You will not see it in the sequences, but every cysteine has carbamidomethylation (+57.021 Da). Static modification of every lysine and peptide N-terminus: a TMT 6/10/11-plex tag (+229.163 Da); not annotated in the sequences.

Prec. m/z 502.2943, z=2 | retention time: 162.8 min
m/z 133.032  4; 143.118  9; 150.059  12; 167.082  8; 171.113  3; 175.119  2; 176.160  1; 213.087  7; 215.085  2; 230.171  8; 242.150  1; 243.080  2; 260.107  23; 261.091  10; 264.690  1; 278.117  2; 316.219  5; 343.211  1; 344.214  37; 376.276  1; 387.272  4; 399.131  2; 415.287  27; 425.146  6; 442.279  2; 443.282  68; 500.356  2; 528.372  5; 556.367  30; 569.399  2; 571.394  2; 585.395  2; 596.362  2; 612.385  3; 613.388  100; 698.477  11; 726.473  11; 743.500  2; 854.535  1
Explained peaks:
y1 +M: 150.059
y2 +Q: 278.117
b1 +N: 344.214
b2 +V: 443.282
b3 +I: 556.367
b4 +G: 613.388
b5 +L: 726.473
b6 +Q: 854.535
y2-H2O: 260.107
y2-NH3: 261.091
b4-NH3: 596.362
a1: 316.219
a2: 415.287
a3: 528.372
a4: 585.395
a5: 698.477
internal-IG-CO: 143.118
internal-IG: 171.113
internal-LQ: 242.150
cleaved tag: 230.171
Match: NVIGLQM [0.99]
Mods: only the fixed ones
Molecular formula: C41[13C]4H79N10[15N]O12S
Theoretical neutral mass: 1002.5735 Da
Cleavages seen: 6 of 6
Measured neutral mass: 1002.574 Da
Termini: one end was not made by the enzyme

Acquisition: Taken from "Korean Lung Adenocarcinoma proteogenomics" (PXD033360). Sample species: Homo sapiens. The sample: material: lung tissue; clinical group: never-smoker lung adenocarcinoma without EGFR or ALK alteration; extract: tryptic peptides, high-pH reversed-phase fraction, global proteome; fraction: 11. Digestion protease: trypsin. Fragmentation was carried out by HCD, with Q Exactive as the instrument.